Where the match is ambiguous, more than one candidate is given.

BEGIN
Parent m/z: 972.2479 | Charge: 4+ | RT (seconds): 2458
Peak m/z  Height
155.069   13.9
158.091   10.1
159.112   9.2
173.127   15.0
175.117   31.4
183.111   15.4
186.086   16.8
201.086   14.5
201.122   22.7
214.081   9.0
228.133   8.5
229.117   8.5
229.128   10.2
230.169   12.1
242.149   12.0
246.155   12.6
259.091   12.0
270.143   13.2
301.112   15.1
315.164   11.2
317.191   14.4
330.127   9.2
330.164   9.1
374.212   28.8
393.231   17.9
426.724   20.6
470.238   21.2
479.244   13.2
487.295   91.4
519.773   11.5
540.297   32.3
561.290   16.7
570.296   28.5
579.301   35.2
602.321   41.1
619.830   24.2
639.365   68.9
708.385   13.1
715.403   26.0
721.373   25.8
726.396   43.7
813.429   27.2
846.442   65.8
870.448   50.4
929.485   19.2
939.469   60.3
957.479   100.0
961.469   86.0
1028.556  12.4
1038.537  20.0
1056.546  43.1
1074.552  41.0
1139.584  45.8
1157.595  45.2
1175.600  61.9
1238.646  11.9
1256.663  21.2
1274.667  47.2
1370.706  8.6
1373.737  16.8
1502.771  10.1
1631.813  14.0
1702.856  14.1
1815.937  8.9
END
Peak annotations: [(158.091, "y1-NH3"), (173.127, "VT-CO internal"), (175.117, "y1"), (183.111, "VT-H2O internal"), (186.086, "NA internal"), (201.086, "AE internal"), (201.122, "VT internal"), (228.133, "VQ internal"), (229.117, "EV internal"), (229.128, "y2-NH3"), (230.169, "intact tag"), (242.149, "QL internal"), (246.155, "y2"), (259.091, "EE internal"), (301.112, "NAD internal"), (315.164, "TVN internal"), (317.191, "y3"), (330.127, "AEE internal"), (330.164, "TLD internal"), (374.212, "y4"), (393.231, "b1"), (487.295, "y5"), (540.297, "b2"), (579.301, "y11-H2O++"), (602.321, "y6"), (639.365, "b3"), (708.385, "b4-H2O"), (715.403, "y7"), (726.396, "b4"), (813.429, "b5"), (846.442, "y8"), (870.448, "b6"), (929.485, "a7"), (939.469, "b7-H2O"), (957.479, "b7"), (961.469, "y9"), (1028.556, "a8"), (1038.537, "b8-H2O"), (1056.546, "b8"), (1074.552, "y10"), (1139.584, "b9-H2O"), (1157.595, "b9"), (1175.600, "y11"), (1238.646, "b10-H2O"), (1256.663, "b10"), (1274.667, "y12"), (1370.706, "b11"), (1373.737, "y13"), (1502.771, "y14"), (1631.813, "y15"), (1702.856, "y16"), (1815.937, "y17")]
Shortlist:
1. [TMT6plex]-YFVSSGSVTVNADSSVQLLAEEVVTLDMLDLGAAR: 0.99
Calculated mass: 3884.9920 Da; Error: -7.6 ppm; Explained intensity: 88%; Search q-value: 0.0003; Stretches of unproven order: A12-L18

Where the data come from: The digesting enzyme was trypsin. Peptide fragmentation: HCD.